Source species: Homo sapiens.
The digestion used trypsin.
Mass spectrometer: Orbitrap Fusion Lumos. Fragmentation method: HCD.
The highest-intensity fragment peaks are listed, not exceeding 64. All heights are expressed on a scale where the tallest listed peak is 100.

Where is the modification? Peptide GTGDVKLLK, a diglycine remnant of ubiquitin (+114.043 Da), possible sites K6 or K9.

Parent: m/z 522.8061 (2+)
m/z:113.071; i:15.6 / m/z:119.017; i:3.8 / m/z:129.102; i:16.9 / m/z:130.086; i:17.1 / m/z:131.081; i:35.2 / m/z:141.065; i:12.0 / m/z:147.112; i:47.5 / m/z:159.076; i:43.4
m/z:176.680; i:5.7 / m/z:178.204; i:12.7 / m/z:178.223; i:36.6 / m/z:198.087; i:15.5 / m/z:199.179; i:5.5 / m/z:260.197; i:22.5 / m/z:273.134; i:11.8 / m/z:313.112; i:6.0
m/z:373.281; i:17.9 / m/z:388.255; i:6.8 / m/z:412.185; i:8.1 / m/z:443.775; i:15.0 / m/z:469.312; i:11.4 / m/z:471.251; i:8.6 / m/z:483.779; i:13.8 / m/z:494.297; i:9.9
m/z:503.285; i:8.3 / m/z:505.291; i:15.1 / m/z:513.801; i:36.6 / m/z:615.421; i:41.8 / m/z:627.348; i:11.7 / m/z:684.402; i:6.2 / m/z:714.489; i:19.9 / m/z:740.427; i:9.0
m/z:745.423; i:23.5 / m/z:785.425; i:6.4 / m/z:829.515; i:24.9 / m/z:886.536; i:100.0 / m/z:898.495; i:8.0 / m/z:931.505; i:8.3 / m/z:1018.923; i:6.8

The modification is on K6: GTGDVK[GG]LLK. The observation of y1 at 147.112, y2 at 260.197 and y3 at 373.281 is consistent with K6 and inconsistent with K9.

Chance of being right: 0.99
Fragment annotation: 129.102 -> y1-H2O; 130.086 -> y1-NH3; 131.081 -> a2; 141.065 -> b2-H2O; 147.112 -> y1; 159.076 -> b2; 198.087 -> b3-H2O; 260.197 -> y2; 313.112 -> b4-H2O; 373.281 -> y3; 412.185 -> b5-H2O; 443.775 -> y7²⁺; 469.312 -> int(K[GG]LL); 494.297 -> y8²⁺; 513.801 -> parent-H2O²⁺; 615.421 -> y4; 714.489 -> y5; 785.425 -> b7; 829.515 -> y6; 886.536 -> y7; 898.495 -> b8